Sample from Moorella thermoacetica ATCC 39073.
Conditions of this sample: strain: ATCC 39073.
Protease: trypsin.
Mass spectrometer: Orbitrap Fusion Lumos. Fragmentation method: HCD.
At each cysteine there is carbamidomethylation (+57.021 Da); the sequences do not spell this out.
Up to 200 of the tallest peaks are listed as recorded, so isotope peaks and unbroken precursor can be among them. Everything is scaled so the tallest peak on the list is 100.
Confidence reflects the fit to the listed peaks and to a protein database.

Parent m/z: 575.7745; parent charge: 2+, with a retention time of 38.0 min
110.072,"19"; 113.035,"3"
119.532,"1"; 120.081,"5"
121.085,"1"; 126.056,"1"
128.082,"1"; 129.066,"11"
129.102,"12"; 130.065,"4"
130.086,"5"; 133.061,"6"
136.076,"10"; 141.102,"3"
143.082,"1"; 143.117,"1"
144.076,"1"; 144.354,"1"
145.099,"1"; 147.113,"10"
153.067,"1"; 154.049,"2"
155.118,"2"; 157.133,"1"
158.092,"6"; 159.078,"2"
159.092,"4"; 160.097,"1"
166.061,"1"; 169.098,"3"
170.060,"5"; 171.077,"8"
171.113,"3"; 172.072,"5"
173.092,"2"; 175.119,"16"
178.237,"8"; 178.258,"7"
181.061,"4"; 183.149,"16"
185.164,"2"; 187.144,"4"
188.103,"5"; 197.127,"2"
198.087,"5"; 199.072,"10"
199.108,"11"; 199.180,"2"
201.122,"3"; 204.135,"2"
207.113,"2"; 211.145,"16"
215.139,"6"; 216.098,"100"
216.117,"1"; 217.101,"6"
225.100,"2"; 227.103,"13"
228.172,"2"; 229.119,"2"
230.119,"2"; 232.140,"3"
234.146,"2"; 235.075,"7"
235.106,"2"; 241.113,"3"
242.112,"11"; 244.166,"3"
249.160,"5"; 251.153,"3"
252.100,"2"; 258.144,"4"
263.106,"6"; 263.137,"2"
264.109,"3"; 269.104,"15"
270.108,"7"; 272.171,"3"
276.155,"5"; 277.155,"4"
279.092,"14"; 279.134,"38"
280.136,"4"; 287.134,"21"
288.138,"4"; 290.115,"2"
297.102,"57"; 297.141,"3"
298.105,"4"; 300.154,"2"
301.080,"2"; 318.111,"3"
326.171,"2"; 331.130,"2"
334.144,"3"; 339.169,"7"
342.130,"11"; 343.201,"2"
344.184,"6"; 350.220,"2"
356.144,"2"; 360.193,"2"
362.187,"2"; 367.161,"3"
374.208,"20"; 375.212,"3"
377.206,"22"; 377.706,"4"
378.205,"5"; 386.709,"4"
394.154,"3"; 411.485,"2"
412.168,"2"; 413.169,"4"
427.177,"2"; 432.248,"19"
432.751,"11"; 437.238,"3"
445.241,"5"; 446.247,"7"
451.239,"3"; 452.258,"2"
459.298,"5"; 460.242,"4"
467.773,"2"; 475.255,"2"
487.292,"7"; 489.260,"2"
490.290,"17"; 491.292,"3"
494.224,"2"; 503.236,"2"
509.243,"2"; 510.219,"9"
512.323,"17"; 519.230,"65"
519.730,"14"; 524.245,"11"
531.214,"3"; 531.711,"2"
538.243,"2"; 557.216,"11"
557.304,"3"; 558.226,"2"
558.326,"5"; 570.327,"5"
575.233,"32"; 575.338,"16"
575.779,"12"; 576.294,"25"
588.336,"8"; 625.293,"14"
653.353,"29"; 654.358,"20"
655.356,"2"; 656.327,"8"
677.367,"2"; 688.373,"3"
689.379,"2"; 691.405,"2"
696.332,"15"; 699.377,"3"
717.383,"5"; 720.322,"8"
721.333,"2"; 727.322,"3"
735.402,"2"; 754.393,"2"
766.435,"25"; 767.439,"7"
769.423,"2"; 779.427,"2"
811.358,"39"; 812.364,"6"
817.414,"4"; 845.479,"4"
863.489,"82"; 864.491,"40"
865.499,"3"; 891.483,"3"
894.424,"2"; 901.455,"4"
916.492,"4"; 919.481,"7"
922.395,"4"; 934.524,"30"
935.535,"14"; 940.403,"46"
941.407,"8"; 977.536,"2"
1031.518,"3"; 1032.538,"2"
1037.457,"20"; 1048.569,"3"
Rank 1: LPEDATFSDR, probability 0.99
Explained intensity: 21% | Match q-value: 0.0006 | Observed mass: 1149.534 Da | Order not fixed by the main ion series: F7-D9
Fragment annotation:
- imm. F, 120.081
- imm. F isotope, 121.085
- y1-NH3, 158.092
- y1, 175.119
- a2, 183.149
- b2, 211.145
- internal PED, 342.130
- internal PEDA, 413.169
- y9-H2O 2+, 510.219
- y9 2+, 519.230
- y9 2+ isotope, 519.730
- y4, 524.245
- y5, 625.293
- y6, 696.332
- y7, 811.358
- y7 isotope, 812.364
- y8-H2O, 922.395
- y8, 940.403
- y8 isotope, 941.407
- y9, 1037.457
Further peaks fit a co-eluting peptide: TNAPLYITEK [z=2] - y1 147.113, b2 216.098, y2 276.155, b3 287.134, y3 377.206, y4 490.290, y5 653.353, y6 766.435, y7 863.489, y8 934.524, y9 1048.569